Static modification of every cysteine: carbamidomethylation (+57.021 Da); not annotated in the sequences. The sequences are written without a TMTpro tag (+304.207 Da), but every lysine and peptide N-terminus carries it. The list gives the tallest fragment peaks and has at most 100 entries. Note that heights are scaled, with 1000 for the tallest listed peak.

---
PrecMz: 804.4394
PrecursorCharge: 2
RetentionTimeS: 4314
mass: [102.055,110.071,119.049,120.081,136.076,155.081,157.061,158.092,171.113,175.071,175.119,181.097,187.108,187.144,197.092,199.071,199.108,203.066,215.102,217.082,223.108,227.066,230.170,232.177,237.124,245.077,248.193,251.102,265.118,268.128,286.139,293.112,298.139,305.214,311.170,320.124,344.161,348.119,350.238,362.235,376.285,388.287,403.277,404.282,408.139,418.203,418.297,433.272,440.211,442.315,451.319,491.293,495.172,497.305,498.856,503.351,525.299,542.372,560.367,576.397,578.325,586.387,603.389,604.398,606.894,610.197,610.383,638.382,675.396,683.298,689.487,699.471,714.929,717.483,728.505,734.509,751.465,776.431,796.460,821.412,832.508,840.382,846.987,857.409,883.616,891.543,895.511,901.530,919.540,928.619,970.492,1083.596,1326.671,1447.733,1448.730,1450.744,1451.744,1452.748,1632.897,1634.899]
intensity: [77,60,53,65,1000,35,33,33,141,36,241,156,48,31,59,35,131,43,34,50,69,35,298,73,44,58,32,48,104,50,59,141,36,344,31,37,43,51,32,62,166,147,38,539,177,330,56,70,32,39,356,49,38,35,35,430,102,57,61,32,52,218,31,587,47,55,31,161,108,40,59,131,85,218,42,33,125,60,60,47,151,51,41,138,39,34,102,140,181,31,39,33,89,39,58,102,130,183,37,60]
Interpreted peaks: {"imm Y": 136.076, "y1-NH3": 158.092, "y1": 175.119, "LGD internal": 286.139, "tag ion": 305.214, "b1": 362.235, "y4": 418.203, "PGLGD internal": 440.211, "a2": 497.305, "b2": 525.299, "a3": 610.383, "b3": 638.382, "b4": 751.465, "y9-NH3": 840.382, "y9": 857.409, "y10": 970.492}
Peptide candidates:
#1 GYIIPGLGDAGDR - 0.99
Modifications: only the fixed ones
Chemical formula: C65[13C]7H115N17[15N]2O22
Share of listed intensity explained: 26%
Bond coverage: 6 of 12
Measured neutral mass: 1606.864 Da

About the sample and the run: This one is from Arabidopsis thaliana. Sample details: material: seedlings; medium: MS solid medium. Enzyme used for proteolysis: trypsin. MS/MS on Q Exactive HF, fragmentation by HCD.